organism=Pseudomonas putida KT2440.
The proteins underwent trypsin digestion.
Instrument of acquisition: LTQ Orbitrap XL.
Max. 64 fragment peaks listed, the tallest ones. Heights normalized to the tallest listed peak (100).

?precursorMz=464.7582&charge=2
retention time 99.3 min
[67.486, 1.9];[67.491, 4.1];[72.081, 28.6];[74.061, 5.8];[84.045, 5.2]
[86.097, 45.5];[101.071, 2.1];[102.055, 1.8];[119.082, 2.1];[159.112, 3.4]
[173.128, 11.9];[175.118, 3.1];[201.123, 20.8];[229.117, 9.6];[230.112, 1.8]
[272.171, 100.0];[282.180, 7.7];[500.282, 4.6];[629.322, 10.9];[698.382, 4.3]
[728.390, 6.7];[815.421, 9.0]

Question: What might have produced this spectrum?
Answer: LSVEIDPR
Certainty: 0.99

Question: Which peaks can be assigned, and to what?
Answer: imm V 72.081, imm E-H2O 84.045, imm L/I 86.097, imm E 102.055, a2 173.128, y1 175.118, b2 201.123, int(VE) 229.117, y2 272.171, b3-H2O 282.180, y4 500.282, y5 629.322, y6 728.390, y7 815.421